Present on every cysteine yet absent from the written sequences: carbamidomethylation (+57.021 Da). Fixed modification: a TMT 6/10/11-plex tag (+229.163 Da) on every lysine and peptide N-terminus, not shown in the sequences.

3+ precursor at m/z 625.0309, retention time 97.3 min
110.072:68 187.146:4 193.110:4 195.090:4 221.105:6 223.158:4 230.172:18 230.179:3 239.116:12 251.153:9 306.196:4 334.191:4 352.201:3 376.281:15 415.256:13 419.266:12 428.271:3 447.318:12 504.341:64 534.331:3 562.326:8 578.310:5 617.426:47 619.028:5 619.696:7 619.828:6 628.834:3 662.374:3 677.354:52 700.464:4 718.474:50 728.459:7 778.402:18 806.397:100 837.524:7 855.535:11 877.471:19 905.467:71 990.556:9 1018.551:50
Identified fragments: 376.281 (y1), 447.318 (y2), 504.341 (y3), 617.426 (y4), 718.474 (y5), 855.535 (y6), 428.271 (y6++), 415.256 (b2), 562.326 (b3), 677.354 (b4), 806.397 (b5), 905.467 (b6), 1018.551 (b7), 578.310 (b8++), 628.834 (b9++), 700.464 (y5-H2O), 837.524 (y6-H2O), 419.266 (y6-H2O++), 619.828 (b9-H2O++), 534.331 (a3), 778.402 (a5), 877.471 (a6), 990.556 (a7), 619.028 (p-H2O+++), 221.105 (internal HT-H2O), 223.158 (internal LH-CO), 239.116 (internal HT), 251.153 (internal LH), 334.191 (internal LHT-H2O), 352.201 (internal LHT), 110.072 (H immonium), 230.172 (intact tag)
Match: GQFDEVLHTIGAK
Confidence: 0.99
Share of listed intensity explained: 95%
Backbone bonds with an ion: 11 of 12

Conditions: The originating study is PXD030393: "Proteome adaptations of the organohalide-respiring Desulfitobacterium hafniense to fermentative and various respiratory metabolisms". The sample was prepared from Desulfitobacterium hafniense DCB-2. Conditions of this sample: strain: DCB-2; material: cells; extract: OFF-Gel peptide fraction; fraction: 05. Proteolytic enzyme: trypsin. The measurements used Orbitrap Fusion Lumos as the mass spectrometer and HCD for fragmentation.